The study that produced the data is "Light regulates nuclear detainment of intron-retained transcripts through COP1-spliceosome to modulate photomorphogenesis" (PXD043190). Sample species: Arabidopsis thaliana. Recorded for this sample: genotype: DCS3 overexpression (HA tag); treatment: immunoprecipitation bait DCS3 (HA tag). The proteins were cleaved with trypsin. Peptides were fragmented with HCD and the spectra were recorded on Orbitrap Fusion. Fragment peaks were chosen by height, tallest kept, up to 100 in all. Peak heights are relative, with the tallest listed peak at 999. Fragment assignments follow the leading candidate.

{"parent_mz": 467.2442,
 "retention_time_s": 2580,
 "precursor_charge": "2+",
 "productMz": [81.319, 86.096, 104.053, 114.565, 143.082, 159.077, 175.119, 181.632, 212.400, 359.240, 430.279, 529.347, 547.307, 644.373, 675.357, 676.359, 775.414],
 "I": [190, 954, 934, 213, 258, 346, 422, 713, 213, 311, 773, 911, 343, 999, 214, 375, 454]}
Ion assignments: {"y1": 175.119, "y3": 359.240, "y4": 430.279, "y5": 529.347, "y6": 644.373, "y7": 775.414, "b2": 159.077, "int AA": 143.082, "imm L/I": 86.096, "imm M": 104.053}
Match: ASMDVAAIR
Estimated confidence: 99%
Modified residues: none; Theoretical neutral mass: 932.4750 Da; Error: -1.2 ppm; Share of listed intensity explained: 74%; Backbone bonds with an ion: 6 of 8; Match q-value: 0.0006; Observed mass: 932.474 Da; Order not shown by the fragments: A1-S2, A7-I8